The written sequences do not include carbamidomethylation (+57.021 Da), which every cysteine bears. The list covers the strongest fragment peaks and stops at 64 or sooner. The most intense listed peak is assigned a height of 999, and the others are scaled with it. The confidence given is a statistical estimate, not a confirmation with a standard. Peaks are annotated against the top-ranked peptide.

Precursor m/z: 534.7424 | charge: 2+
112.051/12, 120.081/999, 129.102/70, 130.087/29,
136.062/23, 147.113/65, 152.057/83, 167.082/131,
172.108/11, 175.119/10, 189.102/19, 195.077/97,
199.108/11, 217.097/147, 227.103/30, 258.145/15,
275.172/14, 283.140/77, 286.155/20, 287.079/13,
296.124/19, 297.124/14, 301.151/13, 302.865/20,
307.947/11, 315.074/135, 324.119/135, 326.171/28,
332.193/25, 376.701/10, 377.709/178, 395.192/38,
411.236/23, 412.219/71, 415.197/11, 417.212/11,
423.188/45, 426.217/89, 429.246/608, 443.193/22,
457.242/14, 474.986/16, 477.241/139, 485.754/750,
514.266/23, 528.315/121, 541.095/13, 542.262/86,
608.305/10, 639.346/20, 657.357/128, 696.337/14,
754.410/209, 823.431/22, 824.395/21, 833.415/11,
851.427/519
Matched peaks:
y1 +K 147.113
y2 +Q 275.172
y3 +G 332.193
y4 +P 429.246
y5 +V 528.315
y6 +E 657.357
y7 +P 754.410
y7²⁺ 377.709
b2 +FS[Phospho] 315.074
y1-H2O 129.102
y1-NH3 130.087
y2-NH3 258.145
y4-H2O 411.236
y4-NH3 412.219
y6-H2O 639.346
y8-H3PO4 823.431
b2-H3PO4 217.097
b4-H3PO4 443.193
b5-H3PO4 542.262
b7-H3PO4 696.337
b8-H3PO4 824.395
a2 287.079
prec-H3PO4²⁺ 485.754
int. PE-CO 199.108
int. PE 227.103
int. PGQ 283.140
int. PEV 326.171
int. PEVPGQ 608.305
immonium F 120.081
Match: FS[Phospho]PEVPGQK 99%
PTMs: phosphorylation on S2
Chemical formula: C45H70N11O17P
Calculated monoisotopic mass: 1067.4689 Da
Error: +1.3 ppm
Explained intensity: 72%
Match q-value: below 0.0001
From protein: Microtubule-associated protein 1B (MAP1B, P46821)
Observed mass: 1067.470 Da

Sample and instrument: The material is from Homo sapiens. Sample details: material: brain tissue, entorhinal cortex; clinical group: Alzheimer's disease (Braak stage III-IV); extract: Fe(III)-IMAC phosphopeptide enrichment. The digestion used trypsin. Acquisition: HCD on Q Exactive HF.